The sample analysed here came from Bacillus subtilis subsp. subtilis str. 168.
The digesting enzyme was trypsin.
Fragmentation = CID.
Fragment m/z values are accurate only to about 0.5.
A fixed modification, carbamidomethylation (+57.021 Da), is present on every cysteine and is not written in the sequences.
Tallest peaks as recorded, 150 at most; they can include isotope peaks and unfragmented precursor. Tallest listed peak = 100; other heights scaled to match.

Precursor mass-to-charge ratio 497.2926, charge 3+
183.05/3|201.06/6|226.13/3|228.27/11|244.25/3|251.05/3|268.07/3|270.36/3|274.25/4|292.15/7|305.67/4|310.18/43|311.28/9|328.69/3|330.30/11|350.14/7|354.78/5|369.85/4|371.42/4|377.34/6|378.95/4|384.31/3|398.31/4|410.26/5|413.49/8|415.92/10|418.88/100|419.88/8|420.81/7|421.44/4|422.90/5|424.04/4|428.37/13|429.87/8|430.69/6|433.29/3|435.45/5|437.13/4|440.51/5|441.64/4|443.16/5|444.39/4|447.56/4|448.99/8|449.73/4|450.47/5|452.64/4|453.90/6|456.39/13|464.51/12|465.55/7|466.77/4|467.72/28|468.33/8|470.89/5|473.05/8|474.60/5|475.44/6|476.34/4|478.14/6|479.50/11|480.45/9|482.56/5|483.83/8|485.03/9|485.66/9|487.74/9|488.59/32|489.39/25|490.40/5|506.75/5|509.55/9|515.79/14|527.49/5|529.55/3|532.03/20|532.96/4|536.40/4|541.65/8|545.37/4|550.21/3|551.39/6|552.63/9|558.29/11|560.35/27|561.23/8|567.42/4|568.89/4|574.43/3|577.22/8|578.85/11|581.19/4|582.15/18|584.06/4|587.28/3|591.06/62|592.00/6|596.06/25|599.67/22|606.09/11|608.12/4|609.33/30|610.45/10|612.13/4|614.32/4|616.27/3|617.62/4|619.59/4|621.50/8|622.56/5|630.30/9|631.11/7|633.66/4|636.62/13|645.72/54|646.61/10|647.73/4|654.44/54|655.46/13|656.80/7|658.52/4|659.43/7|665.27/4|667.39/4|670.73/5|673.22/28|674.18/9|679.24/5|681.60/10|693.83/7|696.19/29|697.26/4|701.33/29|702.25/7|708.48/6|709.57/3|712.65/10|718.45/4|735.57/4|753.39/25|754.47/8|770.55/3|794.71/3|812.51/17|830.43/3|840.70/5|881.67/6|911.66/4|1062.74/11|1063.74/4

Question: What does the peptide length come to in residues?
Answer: Residue count: 13.

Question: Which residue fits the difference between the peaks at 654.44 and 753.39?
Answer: Subtraction gives 98.95, which matches the residue mass of valine (V) (99.07).

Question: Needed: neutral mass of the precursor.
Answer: Mass (neutral) 1488.856 Da, computed as (m/z − 1.00728) × 3.

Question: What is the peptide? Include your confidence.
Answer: {"VTVKPEVKLGEYK": 0.99}

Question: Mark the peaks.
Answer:
y2 +YK 310.18
y5 +LGE 609.33
y7++ +VK 418.88
y9++ +PE 532.03
y10++ +K 596.06
y11++ +V 645.72
y12++ +T 696.19
b2 +VT 201.06
b4 +VK 428.37
b6 +PE 654.44
b7 +V 753.39
b11++ 591.06
y5 13C 610.45
b6 13C 655.46
b7 13C 754.47

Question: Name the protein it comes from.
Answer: Trigger factor (tig, P80698), residues 110 to 122.

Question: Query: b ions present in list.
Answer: b2, b4, b6, b7 and b11.